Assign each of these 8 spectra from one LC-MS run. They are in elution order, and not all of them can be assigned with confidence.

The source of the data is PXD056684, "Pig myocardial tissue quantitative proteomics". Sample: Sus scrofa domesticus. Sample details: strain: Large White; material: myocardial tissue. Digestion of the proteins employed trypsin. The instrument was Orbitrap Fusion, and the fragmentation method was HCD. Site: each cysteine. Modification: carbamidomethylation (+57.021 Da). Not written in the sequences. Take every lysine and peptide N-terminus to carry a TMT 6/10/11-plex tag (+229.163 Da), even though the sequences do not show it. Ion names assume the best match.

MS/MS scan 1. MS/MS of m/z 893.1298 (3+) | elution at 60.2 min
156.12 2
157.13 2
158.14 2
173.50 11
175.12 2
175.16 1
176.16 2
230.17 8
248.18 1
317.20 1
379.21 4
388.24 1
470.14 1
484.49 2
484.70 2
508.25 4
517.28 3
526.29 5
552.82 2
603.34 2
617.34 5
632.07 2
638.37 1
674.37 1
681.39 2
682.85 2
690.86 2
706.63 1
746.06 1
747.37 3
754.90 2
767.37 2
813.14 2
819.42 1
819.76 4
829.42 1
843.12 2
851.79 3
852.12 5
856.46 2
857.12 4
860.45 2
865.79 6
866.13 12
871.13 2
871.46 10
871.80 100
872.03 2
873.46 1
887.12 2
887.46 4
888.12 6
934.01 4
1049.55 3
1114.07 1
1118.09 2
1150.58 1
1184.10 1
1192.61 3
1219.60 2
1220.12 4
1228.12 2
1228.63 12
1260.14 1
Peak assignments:
mz,ion
175.12,y1 +R
379.21,y3 +FG
508.25,y4 +E
317.20,b1 +S
388.24,b2 +A
517.28,b3 +E
747.37,b5 +TE
552.82,b6 2+ +K
617.34,b7 2+ +E
690.86,b8 2+ +M(+15.99)
871.80,precursor-CH4SO 3+
887.12,precursor-H2O 3+
887.46,precursor-NH3 3+
230.17,tag ion
Candidate sequences:
* SAETEKEM(+15.99)ATMKEEFGR | tentative, 50%
* SAETEKEMATM(+15.99)KEEFGR | tentative, 40%

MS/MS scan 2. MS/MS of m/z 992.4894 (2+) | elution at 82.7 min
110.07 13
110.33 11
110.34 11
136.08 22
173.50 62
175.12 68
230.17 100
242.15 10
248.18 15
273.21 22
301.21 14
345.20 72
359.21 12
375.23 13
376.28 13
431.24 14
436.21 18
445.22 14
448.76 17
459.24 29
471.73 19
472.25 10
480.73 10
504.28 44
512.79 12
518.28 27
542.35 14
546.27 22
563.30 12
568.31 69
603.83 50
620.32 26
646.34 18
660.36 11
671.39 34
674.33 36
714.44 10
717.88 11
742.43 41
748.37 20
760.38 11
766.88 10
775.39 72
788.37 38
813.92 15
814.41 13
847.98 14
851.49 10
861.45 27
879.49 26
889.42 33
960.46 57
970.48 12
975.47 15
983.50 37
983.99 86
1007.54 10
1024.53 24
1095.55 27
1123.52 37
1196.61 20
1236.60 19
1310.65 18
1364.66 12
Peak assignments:
mz,ion
175.12,y1 +R
375.23,y3 +SL
620.32,y5 +MN
748.37,y6 +Q
861.45,y7 +L
1024.53,y8 +Y
1095.55,y9 +A
1196.61,y10 +T
1310.65,y11 +N
345.20,b1 +D
459.24,b2 +N
546.27,b3 +S
674.33,b4 +Q
788.37,b5 +N
889.42,b6 +T
960.46,b7 +A
1123.52,b8 +Y
1236.60,b9 +L
1364.66,b10 +Q
472.25,y4-NH3
431.24,a2
518.28,a3
646.34,a4
760.38,a5
983.99,precursor-NH3 2+
242.15,int. LQ
136.08,immonium Y
230.17,tag ion
Candidate sequences:
* DNSQNTAYLQMNSLR | confident, 99%
PTMs: only the fixed ones
Share of listed intensity explained: 53%

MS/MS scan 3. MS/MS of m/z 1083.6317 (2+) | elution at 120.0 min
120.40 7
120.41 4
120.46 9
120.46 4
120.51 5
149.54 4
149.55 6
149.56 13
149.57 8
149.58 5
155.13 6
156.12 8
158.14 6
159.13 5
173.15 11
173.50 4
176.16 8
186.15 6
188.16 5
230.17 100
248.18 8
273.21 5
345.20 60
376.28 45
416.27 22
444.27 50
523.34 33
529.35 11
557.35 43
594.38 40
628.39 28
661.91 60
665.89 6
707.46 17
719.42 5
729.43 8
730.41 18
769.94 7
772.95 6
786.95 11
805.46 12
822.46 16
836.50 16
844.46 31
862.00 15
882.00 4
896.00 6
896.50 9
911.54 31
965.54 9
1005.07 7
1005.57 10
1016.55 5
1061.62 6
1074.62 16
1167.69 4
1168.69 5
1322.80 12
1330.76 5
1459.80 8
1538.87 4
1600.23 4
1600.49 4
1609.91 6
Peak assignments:
mz,ion
376.28,y1 +K
523.34,y2 +F
594.38,y3 +A
707.46,y4 +I
836.50,y5 +E
965.54,y6 +E
1322.80,y7 +K
661.91,y7 2+
719.42,y8 2+ +D
1538.87,y9 +T
769.94,y9 2+
1609.91,y10 +A
805.46,y10 2+
862.00,y11 2+ +I
911.54,y12 2+ +V
345.20,b1 +D
444.27,b2 +V
557.35,b3 +I
628.39,b4 +A
729.43,b5 +T
844.46,b6 +D
1330.76,b8 +KE
665.89,b8 2+
1459.80,b9 +E
730.41,b9 2+
786.95,b10 2+ +I
822.46,b11 2+ +A
896.00,b12 2+ +F
416.27,a2
529.35,a3
1074.62,precursor-H2O 2+
230.17,tag ion
896.50,b12 2+ iso1
Candidate sequences:
* DVIATDKEEIAFK | confident, 99%
PTMs: only the fixed ones
Share of listed intensity explained: 80%

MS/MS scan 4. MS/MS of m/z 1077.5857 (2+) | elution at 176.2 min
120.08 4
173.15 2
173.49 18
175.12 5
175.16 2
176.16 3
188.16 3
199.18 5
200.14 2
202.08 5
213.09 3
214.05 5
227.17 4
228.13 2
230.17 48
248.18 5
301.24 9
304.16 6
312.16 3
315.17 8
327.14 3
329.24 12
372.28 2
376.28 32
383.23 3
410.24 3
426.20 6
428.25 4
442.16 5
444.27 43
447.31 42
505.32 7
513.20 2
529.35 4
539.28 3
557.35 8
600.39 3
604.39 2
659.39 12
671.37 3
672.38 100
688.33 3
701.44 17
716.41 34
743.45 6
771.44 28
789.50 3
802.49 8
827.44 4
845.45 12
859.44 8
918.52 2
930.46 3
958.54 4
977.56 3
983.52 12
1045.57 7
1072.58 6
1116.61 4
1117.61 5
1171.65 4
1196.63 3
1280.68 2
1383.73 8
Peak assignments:
mz,ion
376.28,y1 +K
447.31,y2 +A
659.39,y4 +PD
716.41,y5 +G
845.45,y6 +E
958.54,y7 +I
1072.58,y8 +N
1171.65,y9 +V
1383.73,y11 +PD
329.24,b1 +V
444.27,b2 +D
557.35,b3 +I
672.38,b4 +D
771.44,b5 +V
983.52,b7 +PD
1196.63,b9 +VN
827.44,y6-H2O
301.24,a1
529.35,a3
743.45,a5
200.14,int. NI-CO
213.09,int. PD
228.13,int. NI
312.16,int. DVP
426.20,int. PDVN
539.28,int. PDVNI
230.17,tag ion
Candidate sequences:
* VDIDVPDVNIEGPDAK | confident, 99%
PTMs: only the fixed ones
Share of listed intensity explained: 72%

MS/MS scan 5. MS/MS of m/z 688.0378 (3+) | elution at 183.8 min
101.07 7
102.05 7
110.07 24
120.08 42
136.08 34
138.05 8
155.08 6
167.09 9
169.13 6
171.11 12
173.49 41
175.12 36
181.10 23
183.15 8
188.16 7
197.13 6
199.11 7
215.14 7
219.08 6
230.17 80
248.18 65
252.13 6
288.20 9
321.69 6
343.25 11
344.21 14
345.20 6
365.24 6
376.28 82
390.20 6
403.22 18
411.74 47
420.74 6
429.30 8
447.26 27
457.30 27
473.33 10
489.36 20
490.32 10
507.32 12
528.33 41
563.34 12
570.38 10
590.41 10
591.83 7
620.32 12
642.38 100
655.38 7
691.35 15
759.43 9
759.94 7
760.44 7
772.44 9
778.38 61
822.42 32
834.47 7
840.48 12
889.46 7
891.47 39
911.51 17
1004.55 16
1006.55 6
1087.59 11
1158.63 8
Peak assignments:
mz,ion
175.12,y1 +R
288.20,y2 +L
620.32,y5 +SNM
691.35,y6 +A
778.38,y7 +S
891.47,y8 +L
1004.55,y9 +L
344.21,b1 +N
457.30,b2 +I
528.33,b3 +A
642.38,b4 +N
840.48,b6 +PT
911.51,b7 +A
1087.59,y10-CH4SO
1158.63,y11-CH4SO
429.30,a2
230.17,tag ion
Candidate sequences:
* NIANPTAM(+15.99)LLSASNMLR | confident, 99%
PTMs: oxidation on M8
Share of listed intensity explained: 41%

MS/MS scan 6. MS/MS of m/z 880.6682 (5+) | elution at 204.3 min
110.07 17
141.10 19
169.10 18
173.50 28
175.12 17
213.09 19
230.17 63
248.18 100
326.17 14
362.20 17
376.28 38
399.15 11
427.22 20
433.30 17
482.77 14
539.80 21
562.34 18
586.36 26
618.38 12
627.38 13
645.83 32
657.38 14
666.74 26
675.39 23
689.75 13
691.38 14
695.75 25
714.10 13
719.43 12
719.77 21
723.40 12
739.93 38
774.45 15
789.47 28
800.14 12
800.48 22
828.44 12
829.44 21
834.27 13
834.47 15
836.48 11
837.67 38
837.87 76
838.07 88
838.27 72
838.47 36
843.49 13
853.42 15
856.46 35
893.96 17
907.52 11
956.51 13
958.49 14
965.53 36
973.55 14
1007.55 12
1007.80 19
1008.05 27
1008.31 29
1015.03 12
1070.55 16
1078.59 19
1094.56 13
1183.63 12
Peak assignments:
mz,ion
175.12,y1 +R
1183.63,y19 2+
853.42,b5
427.22,b5 2+
1094.56,b7 +IQ
627.38,y6-NH3
838.47,y8-H2O
110.07,immonium H
230.17,tag ion
Candidate sequences:
* LHDEEIQELQAQIQEQHVQIDMDVSKPDLTAALR | tentative, 60%

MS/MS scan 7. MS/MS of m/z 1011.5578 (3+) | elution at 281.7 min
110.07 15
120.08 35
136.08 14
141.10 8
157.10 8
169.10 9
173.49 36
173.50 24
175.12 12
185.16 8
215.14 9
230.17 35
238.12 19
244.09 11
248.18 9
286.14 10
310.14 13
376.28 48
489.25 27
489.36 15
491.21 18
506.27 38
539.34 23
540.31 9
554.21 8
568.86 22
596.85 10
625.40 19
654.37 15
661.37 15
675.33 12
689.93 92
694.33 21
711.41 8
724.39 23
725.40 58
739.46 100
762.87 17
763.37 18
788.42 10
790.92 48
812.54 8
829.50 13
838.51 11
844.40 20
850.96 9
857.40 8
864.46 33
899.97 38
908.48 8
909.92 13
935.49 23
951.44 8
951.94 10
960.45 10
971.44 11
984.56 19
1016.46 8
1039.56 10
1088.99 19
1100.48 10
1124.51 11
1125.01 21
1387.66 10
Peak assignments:
mz,ion
812.54,b4
568.86,b7 2+ +PLN
625.40,b8 2+ +L
689.93,b9 2+ +E
739.46,b10 2+ +V
838.51,b12 2+ +PT
984.56,b14 2+ +YE
157.10,y2-H2O
829.50,b12-H2O 2+
491.21,int. PTYE
120.08,immonium F
136.08,immonium Y
230.17,tag ion
Candidate sequences:
* KGPAPLNLEVPTYEFTSDDLVIVG | fairly confident, 90%
PTMs: only the fixed ones
Share of listed intensity explained: 31%

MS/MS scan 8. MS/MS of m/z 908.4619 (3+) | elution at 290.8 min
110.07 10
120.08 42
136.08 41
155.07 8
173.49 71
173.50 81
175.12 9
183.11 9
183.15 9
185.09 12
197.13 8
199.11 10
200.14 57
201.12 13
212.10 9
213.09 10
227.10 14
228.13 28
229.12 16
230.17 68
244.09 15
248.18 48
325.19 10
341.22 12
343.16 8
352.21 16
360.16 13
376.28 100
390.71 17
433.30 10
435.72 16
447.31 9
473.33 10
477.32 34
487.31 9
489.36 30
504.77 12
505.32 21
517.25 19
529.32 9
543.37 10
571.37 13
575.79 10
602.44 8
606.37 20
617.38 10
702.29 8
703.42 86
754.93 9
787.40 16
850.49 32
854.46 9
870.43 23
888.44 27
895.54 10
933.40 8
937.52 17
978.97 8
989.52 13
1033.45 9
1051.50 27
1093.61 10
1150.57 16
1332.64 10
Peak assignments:
mz,ion
376.28,y1 +K
505.32,y2 +E
854.46,y5 +TTM(+15.99)
787.40,b6
888.44,b7 +T
1051.50,b8 +Y
1150.57,b9 +V
487.31,y2-H2O
937.52,y6-CH4SO
1093.61,y8-CH4SO
870.43,b7-H2O
244.09,int. GDA
120.08,immonium F
136.08,immonium Y
230.17,tag ion
Candidate sequences:
* WGDAGATYVVESTGVFTTM(+15.99)EK | fairly confident, 90%
PTMs: oxidation on M19
Share of listed intensity explained: 33%